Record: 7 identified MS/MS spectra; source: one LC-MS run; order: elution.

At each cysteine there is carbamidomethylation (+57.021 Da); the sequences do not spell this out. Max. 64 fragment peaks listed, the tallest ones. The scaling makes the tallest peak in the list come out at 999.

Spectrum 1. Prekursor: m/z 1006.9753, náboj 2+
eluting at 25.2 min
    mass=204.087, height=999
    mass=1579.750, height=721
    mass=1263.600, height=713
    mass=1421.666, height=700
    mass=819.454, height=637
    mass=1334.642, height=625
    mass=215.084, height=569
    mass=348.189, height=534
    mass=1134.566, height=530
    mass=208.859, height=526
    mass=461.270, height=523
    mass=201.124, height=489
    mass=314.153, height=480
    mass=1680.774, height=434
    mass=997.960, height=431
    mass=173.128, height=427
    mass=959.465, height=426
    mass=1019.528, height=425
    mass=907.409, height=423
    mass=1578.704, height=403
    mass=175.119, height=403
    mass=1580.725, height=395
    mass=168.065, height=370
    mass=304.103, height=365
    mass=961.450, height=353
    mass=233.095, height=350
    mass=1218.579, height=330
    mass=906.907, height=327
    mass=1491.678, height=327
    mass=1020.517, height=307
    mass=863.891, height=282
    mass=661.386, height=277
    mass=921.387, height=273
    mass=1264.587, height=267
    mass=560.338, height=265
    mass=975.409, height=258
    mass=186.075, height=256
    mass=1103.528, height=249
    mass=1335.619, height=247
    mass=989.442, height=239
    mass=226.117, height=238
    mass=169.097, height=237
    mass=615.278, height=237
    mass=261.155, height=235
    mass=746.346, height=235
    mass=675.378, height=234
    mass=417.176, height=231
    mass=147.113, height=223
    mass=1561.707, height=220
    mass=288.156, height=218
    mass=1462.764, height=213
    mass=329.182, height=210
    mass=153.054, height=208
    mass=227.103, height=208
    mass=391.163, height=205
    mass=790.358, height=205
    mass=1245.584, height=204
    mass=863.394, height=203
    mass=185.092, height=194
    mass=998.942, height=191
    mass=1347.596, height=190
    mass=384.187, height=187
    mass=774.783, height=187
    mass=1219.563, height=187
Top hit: SLSFSGSEDEEGIKTAAER (0.90)
PTMs: none
Monoisotopic mass: 2011.9334 Da
Cleavages seen: 7 of 18
Order taken from the database: S1-L2, G6-E8, D9-I13, K14-E18
Peak labels:
m/z 173.128: a2
m/z 175.119: y1
m/z 201.124: b2
m/z 288.156: b3
m/z 675.378: y6
m/z 746.346: y14²⁺
m/z 863.394: y16²⁺
m/z 863.891: y16²⁺+i
m/z 906.907: y17²⁺
m/z 907.409: y17²⁺+i
m/z 997.960: p-H2O²⁺
m/z 1218.579: y11
m/z 1491.678: y14
m/z 1561.707: y15-NH3
m/z 1578.704: y15
Further peaks fit a co-eluting peptide: MTVTGTSAEDAEGTTVLSNK [z=2] - y1 147.113, b2 233.095, y2 261.155, y4 461.270, y5 560.338, y6 661.386, y8 819.454, y10 1019.528, y12 1263.600, y13 1334.642, y14 1421.666, y17 1680.774

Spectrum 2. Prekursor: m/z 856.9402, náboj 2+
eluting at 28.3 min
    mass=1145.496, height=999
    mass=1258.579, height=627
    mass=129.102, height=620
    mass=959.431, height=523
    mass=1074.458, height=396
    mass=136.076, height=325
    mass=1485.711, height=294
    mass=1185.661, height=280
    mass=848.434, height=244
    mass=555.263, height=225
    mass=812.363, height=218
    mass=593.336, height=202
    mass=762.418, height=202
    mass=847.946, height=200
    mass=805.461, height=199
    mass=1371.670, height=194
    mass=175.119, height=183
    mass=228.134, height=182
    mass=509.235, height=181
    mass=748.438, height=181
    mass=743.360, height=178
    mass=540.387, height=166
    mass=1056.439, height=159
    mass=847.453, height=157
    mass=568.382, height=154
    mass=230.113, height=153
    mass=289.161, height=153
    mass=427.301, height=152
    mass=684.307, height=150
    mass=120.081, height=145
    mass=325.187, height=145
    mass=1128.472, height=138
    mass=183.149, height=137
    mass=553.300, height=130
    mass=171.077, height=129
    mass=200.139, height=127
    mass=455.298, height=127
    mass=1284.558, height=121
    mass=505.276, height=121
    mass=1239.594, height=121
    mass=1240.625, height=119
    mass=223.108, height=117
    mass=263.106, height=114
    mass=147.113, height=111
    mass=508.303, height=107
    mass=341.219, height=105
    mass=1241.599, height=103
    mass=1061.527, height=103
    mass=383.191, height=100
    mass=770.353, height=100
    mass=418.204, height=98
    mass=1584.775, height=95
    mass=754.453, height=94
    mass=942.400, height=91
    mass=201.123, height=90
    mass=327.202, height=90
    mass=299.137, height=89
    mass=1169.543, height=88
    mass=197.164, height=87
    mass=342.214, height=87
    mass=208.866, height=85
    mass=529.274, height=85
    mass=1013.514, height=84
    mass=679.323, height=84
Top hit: KVNLLADFQEHENR (0.99)
PTMs: none
Monoisotopic mass: 1711.8642 Da
Cleavages seen: 13 of 13
Order taken from the database: none
Peak labels:
m/z 120.081: F immonium
m/z 175.119: y1
m/z 200.139: int NL-CO
m/z 228.134: int NL
m/z 289.161: y2
m/z 325.187: b3-NH3
m/z 327.202: int VNL
m/z 341.219: int NLL
m/z 342.214: b3
m/z 418.204: y3
m/z 427.301: a4
m/z 455.298: b4
m/z 540.387: a5
m/z 555.263: y4
m/z 568.382: b5
m/z 684.307: y5
m/z 743.360: y12²⁺
m/z 754.453: b7
m/z 812.363: y6
m/z 848.434: p-NH3²⁺
m/z 942.400: y7-NH3
m/z 959.431: y7
m/z 1056.439: y8-H2O
m/z 1074.458: y8
m/z 1128.472: y9-NH3
m/z 1145.496: y9
m/z 1258.579: y10
m/z 1371.670: y11
m/z 1485.711: y12
m/z 1584.775: y13

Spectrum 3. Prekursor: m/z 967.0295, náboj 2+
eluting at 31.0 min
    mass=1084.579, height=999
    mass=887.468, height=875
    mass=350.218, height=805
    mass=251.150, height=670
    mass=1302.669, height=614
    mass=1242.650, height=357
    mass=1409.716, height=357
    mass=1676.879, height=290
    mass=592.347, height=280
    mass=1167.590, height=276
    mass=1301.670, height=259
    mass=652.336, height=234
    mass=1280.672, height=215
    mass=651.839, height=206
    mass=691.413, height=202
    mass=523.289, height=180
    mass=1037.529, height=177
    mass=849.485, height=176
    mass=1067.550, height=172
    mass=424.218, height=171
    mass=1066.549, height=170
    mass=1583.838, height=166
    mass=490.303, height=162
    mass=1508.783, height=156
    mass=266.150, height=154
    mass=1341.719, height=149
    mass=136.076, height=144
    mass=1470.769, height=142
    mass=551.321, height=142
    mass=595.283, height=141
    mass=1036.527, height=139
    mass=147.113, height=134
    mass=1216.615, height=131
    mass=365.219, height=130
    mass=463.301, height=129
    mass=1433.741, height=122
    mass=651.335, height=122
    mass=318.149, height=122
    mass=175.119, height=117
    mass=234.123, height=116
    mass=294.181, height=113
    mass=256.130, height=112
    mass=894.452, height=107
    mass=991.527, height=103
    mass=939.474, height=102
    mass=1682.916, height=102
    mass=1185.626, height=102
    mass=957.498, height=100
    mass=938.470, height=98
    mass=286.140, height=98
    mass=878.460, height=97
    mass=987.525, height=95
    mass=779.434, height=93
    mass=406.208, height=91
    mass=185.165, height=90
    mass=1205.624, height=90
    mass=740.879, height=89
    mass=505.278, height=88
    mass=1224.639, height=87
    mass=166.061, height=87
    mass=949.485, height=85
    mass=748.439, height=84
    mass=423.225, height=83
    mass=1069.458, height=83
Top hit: LHVIEVGTPPTGNQPFVK (0.99)
PTMs: none
Monoisotopic mass: 1932.0469 Da
Cleavages seen: 10 of 17
Order taken from the database: L1-H2, P10-Q14, P15-V17
Peak labels:
m/z 147.113: y1
m/z 251.150: b2
m/z 286.140: int EVG
m/z 350.218: b3
m/z 463.301: b4
m/z 490.303: y4
m/z 592.347: b5
m/z 595.283: int PPTGNQ
m/z 691.413: b6
m/z 748.439: b7
m/z 849.485: b8
m/z 987.525: y9
m/z 1067.550: y10-NH3
m/z 1084.579: y10
m/z 1185.626: y11
m/z 1224.639: y12-H2O
m/z 1242.650: y12
m/z 1341.719: y13
m/z 1470.769: y14
m/z 1583.838: y15
m/z 1682.916: y16
Further peaks fit a co-eluting peptide: TGPPAVELTTADEVKEFK [z=2] - b3 256.130, y2 294.181, y3 423.225, b5 424.218, b6 523.289, y4 551.321, y6 779.434, y7 894.452, y9 1066.549, y10 1167.590, y11 1280.672, y12 1409.716, y13 1508.783, y15 1676.879

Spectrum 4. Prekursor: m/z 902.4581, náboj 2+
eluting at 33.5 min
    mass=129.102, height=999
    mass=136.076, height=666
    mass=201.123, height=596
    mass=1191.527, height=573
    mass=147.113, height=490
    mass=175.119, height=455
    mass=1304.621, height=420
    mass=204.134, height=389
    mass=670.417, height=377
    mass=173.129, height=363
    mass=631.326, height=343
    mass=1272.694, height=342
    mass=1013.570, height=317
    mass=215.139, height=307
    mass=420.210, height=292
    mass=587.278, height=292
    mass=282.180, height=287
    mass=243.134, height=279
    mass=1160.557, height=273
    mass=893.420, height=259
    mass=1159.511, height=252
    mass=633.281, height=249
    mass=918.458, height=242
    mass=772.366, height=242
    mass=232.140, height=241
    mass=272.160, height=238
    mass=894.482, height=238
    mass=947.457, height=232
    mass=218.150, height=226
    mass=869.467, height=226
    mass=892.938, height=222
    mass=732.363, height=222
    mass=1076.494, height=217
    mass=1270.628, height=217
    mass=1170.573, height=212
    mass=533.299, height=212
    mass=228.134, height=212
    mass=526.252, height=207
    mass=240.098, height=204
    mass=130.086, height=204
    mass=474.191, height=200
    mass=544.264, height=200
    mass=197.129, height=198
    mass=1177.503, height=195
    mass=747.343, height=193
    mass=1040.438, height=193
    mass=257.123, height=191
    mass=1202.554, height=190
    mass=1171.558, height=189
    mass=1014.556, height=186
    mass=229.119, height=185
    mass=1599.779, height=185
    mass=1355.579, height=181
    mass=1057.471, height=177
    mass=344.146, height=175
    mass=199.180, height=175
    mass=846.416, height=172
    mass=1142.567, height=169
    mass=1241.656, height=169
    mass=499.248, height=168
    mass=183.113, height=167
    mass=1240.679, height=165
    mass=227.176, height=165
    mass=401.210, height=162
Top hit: VATFLLDNNANPNAMAK (0.90)
PTMs: none
Monoisotopic mass: 1802.8985 Da
Cleavages seen: 6 of 16
Order taken from the database: V1-T3, F4-L6, D7-N11, N13-M15
Peak labels:
m/z 129.102: y1-H2O
m/z 130.086: y1-NH3
m/z 147.113: y1
m/z 201.123: y2-NH3
m/z 218.150: y2
m/z 272.160: b3
m/z 631.326: y6
m/z 1159.511: y11
m/z 1270.628: b12
Further peaks fit a co-eluting peptide: LEQQIDETVEQWER [z=2] - y1 175.119, b2 243.134, b4 499.248, y5 747.343, y7 947.457, y8 1076.494, y9 1191.527

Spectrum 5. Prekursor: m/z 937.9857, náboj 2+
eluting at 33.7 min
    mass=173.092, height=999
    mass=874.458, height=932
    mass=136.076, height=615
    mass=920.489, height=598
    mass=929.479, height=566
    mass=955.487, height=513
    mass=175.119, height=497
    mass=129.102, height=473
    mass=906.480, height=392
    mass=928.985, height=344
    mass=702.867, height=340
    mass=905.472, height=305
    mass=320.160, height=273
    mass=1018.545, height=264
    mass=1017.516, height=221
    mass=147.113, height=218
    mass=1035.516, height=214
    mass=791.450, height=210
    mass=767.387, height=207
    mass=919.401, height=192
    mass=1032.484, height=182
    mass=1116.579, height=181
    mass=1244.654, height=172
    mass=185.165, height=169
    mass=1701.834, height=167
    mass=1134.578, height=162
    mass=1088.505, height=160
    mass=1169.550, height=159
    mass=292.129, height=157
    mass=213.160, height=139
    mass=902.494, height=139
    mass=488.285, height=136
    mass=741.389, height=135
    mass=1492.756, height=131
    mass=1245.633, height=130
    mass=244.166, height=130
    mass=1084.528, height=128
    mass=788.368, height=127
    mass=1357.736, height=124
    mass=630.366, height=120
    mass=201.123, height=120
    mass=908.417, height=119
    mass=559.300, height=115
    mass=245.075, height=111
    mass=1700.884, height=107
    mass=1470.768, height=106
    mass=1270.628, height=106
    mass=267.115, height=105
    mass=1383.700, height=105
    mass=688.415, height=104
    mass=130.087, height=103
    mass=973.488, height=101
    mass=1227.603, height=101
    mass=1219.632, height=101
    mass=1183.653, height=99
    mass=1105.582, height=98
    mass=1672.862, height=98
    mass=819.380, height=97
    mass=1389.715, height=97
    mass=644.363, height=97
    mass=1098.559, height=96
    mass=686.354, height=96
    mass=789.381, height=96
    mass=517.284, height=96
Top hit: LVEENRVDESVLSMVR (0.99)
PTMs: none
Monoisotopic mass: 1873.9568 Da
Cleavages seen: 10 of 15
Order taken from the database: L1-V2, N5-R6, S10-V11, S13-V15
Peak labels:
m/z 175.119: y1
m/z 185.165: a2
m/z 213.160: b2
m/z 702.867: y12²⁺
m/z 741.389: b6
m/z 767.387: y13²⁺
m/z 791.450: y7
m/z 920.489: y8
m/z 928.985: p-H2O²⁺
m/z 929.479: p-NH3²⁺
m/z 955.487: b8
m/z 1017.516: y9-H2O
m/z 1035.516: y9
m/z 1084.528: b9
m/z 1116.579: y10-H2O
m/z 1134.578: y10
m/z 1270.628: b11
m/z 1383.700: b12

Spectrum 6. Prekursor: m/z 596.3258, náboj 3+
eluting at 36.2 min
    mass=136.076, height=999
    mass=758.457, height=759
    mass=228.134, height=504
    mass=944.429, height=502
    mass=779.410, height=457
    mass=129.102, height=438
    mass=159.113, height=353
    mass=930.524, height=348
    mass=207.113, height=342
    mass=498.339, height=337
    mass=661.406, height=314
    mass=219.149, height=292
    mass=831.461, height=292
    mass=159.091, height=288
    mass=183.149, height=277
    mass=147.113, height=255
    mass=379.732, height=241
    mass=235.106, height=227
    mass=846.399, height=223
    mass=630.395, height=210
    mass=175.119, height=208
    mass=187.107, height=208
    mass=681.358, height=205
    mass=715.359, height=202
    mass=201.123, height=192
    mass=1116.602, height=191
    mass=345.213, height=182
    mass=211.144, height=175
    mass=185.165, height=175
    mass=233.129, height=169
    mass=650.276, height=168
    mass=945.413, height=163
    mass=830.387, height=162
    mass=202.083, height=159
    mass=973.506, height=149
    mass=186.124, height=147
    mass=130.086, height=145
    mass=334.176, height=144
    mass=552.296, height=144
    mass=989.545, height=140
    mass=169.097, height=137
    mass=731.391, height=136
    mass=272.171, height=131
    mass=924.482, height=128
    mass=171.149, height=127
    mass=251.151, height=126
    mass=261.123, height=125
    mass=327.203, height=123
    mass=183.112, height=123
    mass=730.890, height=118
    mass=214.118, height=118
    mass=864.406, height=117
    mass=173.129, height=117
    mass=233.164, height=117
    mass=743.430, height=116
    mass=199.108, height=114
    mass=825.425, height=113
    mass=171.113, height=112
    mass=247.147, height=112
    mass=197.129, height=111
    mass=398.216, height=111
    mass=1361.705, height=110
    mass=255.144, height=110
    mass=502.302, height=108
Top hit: INVVSSAWVDLKDNVK (0.90)
PTMs: none
Monoisotopic mass: 1785.9625 Da
Cleavages seen: 7 of 15
Order taken from the database: I1-N2, S5-A7, D10-V15
Peak labels:
m/z 129.102: y1-H2O
m/z 130.086: y1-NH3
m/z 147.113: y1
m/z 159.091: W immonium
m/z 228.134: b2
m/z 327.203: b3
m/z 681.358: y12²⁺
m/z 730.890: y13²⁺
m/z 731.391: y13²⁺+i
m/z 831.461: y7
m/z 930.524: y8
m/z 1116.602: y9
m/z 1361.705: y12

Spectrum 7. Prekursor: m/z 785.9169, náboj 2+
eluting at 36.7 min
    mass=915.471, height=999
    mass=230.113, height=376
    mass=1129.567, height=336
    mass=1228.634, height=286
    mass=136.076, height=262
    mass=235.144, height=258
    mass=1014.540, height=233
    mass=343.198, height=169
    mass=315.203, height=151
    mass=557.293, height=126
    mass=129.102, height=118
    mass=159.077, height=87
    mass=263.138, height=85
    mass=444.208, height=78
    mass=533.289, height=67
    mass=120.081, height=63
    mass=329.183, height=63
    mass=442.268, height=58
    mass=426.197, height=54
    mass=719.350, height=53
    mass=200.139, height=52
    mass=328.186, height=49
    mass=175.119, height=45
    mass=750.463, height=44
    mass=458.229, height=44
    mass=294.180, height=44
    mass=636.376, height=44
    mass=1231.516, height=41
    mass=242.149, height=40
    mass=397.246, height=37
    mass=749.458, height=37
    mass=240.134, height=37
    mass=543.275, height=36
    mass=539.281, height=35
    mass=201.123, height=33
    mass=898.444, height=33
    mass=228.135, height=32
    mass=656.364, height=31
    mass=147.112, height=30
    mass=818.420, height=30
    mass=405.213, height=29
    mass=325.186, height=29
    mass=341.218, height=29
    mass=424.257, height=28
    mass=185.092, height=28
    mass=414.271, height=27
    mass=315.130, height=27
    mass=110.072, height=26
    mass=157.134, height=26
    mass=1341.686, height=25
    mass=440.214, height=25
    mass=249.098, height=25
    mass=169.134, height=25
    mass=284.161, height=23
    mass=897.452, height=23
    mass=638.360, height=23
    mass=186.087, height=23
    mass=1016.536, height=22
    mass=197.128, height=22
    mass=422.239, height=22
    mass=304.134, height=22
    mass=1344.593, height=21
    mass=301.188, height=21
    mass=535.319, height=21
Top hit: TGAIVDVPVGEGMLGR (0.99)
PTMs: none
Monoisotopic mass: 1569.8185 Da
Cleavages seen: 10 of 15
Order taken from the database: T1-G2, G10-E11, G12-G15
Peak labels:
m/z 159.077: b2
m/z 169.134: int VP-CO
m/z 175.119: y1
m/z 197.128: int VP
m/z 230.113: b3
m/z 242.149: int GAI
m/z 315.203: a4
m/z 325.186: b4-H2O
m/z 328.186: int IVD
m/z 341.218: int GAIV
m/z 343.198: b4
m/z 414.271: a5
m/z 424.257: b5-H2O
m/z 440.214: int PVGEG
m/z 442.268: b5
m/z 533.289: y5
m/z 539.281: b6-H2O
m/z 557.293: b6
m/z 656.364: b7
m/z 719.350: y7
m/z 818.420: y8
m/z 898.444: y9-NH3
m/z 915.471: y9
m/z 1014.540: y10
m/z 1129.567: y11
m/z 1228.634: y12

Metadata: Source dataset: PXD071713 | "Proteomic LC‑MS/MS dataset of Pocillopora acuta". Sample origin: Pocillopora acuta. The sample: material: whole larvae (pool of 10); time: stage 4 settler. Enzyme used for proteolysis: trypsin. Which instrument and fragmentation? Q Exactive HF and HCD.